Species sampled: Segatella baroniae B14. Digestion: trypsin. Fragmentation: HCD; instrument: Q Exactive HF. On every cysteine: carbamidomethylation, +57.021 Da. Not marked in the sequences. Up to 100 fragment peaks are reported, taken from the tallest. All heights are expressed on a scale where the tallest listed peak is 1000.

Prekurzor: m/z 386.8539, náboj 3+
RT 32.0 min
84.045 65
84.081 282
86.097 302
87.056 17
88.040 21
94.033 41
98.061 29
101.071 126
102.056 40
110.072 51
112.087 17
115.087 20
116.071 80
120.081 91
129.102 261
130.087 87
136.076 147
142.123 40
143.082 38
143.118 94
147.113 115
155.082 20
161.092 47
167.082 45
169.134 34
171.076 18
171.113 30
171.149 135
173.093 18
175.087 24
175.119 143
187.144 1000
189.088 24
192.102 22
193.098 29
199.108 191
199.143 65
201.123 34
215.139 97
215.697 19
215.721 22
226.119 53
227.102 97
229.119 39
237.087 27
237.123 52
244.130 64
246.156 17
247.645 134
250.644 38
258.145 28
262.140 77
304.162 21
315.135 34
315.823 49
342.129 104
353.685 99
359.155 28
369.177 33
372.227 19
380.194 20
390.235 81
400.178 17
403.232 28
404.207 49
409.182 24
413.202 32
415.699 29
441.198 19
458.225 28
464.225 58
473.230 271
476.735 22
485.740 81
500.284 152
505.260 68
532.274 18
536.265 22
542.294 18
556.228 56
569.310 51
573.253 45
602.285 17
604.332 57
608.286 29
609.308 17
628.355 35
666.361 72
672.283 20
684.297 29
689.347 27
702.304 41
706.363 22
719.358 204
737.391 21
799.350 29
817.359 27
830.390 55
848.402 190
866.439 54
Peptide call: STYTPDYRR, probable
Theoretical neutral mass: 1157.5465 Da
Mass error: -5.7 ppm
Intensity explained: 12%
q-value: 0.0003
From protein: Uncharacterized protein (PBR_1724, D8DW04)
Residues: 352-360
Protein's organism: Segatella baroniae
Stretches of unproven order: Y7-R8
Ion assignments: 175.119 is y1 | 247.645 is y3^2 | 609.308 is y4 | 706.363 is y5 | 353.685 is y5^2 | 404.207 is y6^2 | 485.740 is y7^2 | 536.265 is y8^2 | 189.088 is b2 | 476.735 is y7-H2O^2 | 171.076 is b2-H2O | 161.092 is a2 | 88.040 is imm(D) | 112.087 is imm(R-NH3) | 136.076 is imm(Y)